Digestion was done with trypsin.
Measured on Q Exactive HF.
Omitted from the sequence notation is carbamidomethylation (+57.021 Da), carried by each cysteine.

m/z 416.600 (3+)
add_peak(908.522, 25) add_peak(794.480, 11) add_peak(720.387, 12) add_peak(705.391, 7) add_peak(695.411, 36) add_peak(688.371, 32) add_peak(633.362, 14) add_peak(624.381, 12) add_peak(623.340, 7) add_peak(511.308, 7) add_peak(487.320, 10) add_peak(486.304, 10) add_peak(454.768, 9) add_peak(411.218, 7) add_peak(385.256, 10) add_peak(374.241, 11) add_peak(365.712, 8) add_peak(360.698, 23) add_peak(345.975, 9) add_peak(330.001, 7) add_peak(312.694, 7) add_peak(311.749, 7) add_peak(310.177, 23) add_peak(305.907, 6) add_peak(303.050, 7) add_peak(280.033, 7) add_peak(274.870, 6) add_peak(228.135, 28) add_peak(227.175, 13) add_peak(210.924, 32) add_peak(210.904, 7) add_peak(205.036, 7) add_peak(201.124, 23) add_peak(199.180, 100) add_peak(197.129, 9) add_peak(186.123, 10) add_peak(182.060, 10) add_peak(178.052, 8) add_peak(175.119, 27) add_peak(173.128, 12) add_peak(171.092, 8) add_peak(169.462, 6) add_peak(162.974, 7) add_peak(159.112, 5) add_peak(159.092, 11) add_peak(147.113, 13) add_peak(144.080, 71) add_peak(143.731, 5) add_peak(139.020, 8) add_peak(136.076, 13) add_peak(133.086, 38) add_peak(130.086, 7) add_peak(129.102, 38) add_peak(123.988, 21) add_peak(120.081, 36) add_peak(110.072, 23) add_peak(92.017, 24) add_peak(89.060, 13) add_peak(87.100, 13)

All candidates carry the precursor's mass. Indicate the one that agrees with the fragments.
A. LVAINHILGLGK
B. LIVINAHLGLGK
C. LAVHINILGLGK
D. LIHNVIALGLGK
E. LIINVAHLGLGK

E
Matched b and y ions stand at 4 for A, 9 for B, 4 for C, 6 for D and 12 for E.

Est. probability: 0.99
Peaks accounted for: a2 (199.18), y1-H2O (129.10), y7 (695.41), int. GLG (228.14), y9 (908.52), Imm-H (110.07), y1 (147.11), b2 (227.18), y6 (624.38), y4 (374.24), y8 (794.48), y5 (487.32), y2-H2O (186.12), y9++ (454.77), y1-NH3 (130.09), y10++ (511.31), y6++ (312.69), y3++ (159.11)